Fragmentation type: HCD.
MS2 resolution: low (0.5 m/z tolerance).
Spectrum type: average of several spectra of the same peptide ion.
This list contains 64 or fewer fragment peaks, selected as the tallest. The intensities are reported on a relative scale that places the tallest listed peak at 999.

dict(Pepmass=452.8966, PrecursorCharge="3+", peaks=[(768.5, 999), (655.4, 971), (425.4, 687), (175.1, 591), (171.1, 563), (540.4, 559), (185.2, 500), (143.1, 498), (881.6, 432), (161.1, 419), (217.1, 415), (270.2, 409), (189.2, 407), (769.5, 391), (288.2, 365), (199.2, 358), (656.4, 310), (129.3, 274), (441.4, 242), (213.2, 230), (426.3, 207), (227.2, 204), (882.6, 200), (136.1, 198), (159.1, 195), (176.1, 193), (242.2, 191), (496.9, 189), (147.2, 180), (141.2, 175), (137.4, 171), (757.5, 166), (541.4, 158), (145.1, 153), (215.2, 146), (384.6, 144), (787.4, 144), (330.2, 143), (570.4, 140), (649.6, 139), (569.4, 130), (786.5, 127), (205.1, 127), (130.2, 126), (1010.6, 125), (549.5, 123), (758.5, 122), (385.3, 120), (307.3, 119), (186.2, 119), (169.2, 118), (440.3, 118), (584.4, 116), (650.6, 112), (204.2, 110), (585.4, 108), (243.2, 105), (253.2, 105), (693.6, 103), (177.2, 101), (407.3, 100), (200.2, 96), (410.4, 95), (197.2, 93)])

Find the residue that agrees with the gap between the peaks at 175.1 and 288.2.
A gap of 113.1 fits leucine or isoleucine (L/I), residue mass 113.1.

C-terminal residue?
Arginine, R.

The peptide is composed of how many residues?
It contains 12 residues.

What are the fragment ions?
  175.1 y1 +R
  288.2 y2 +L
  425.4 y3 +H
  213.2 y3^2+
  540.4 y4 +D
  655.4 y5 +D
  768.5 y6 +L
  881.6 y7 +L
  441.4 y7^2+
  1010.6 y8 +E
  549.5 y9^2+ +S
  189.2 b2 +ST
  270.2 y2-H2O
  407.3 y3-H2O
  171.1 b2-H2O
  242.2 b3-H2O
  161.1 a2
  426.3 y3 iso1
  541.4 y4 iso1
  656.4 y5 iso1
  769.5 y6 iso1
  882.6 y7 iso1

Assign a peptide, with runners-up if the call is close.
STASELLDDHLR (confidence 99%)

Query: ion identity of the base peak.
For m/z 768.5, the assignment is y6: the last 6 residues (LDDHLR), charge 1+.

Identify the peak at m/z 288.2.
That's y2 at m/z 288.2, in other words the last 2 residues (LR), charge 1+.